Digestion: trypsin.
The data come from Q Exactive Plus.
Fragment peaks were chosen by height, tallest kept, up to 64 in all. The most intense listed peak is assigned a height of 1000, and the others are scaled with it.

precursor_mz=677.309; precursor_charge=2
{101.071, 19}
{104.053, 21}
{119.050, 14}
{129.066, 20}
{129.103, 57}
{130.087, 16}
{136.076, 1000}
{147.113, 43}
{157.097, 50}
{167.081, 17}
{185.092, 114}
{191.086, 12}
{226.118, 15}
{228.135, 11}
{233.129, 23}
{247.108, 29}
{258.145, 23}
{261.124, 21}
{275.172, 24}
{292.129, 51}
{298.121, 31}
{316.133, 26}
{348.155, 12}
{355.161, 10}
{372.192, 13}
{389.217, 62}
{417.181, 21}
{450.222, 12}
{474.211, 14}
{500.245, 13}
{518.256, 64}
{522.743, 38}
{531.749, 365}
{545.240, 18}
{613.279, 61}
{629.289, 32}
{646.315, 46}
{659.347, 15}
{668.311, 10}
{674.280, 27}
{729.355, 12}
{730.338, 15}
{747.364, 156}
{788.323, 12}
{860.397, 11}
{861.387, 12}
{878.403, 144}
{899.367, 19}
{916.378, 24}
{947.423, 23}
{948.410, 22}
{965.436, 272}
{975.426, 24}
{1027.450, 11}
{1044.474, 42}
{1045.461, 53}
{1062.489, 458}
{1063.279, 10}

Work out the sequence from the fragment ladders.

Precursor record: m/z 677.309 | charge 2+ | neutral mass 1352.603 Da.

From a start of water plus a proton (19.018), the y ions read from the C-terminal end:
y1 147.113: +128.095 = K
y2 275.172: +128.059 = Q
y3 389.217: +114.045 = N
y4 518.256: +129.039 = E
y5 646.315: +128.059 = Q
y6 747.364: +101.049 = T
y7 878.403: +131.039 = M
y8 965.436: +87.033 = S
y9 1062.489: +97.053 = P
From the final y ion to the whole peptide (MH+): 291.12 = possibly Q + Y

b fragments, read from the N-terminus, starting with one proton (1.007):
b? 129.066: +128.059 = possibly Q, or A + G
b? 292.129: +163.063 = Y

What the steps support is <gap 128.059>YPSMTQENQK; they leave the rest open.

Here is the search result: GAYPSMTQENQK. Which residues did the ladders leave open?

128.059 = GA (calculated 128.059)
The whole peptide comes to 1352.603 Da, against 1352.603 measured.

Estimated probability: 99%
Peak annotations: 136.076: Imm-Y, 1062.489: y9, 531.749: y9^2+, 965.436: y8, 747.364: y6, 878.403: y7, 185.092: int PS, 518.256: y4, 389.217: y3, 613.279: y10^2+, 129.103: y1-H2O, 1045.461: y9-NH3, 292.129: b3, 157.097: int PS-CO, 646.315: y5, 147.113: y1, 1044.474: y9-H2O, 522.743: y9-H2O^2+, 629.289: y5-NH3, 298.121: int PSM-H2O, 674.280: int PSMTQE, 316.133: int PSM, 275.172: y2, 233.129: int YP-CO, 947.423: y8-H2O, 258.145: y2-NH3, 948.410: y8-NH3, 261.124: int YP, 417.181: int PSMT, 104.053: Imm-M, 129.066: b2, 101.071: a2, 545.240: int PSMTQ, 167.081: int PS-H2O, 130.087: y1-NH3, 730.338: y6-NH3, 372.192: y3-NH3, 500.245: y4-H2O, 348.155: int YPS, 729.355: y6-H2O, 860.397: y7-H2O, 668.311: parent-H2O^2+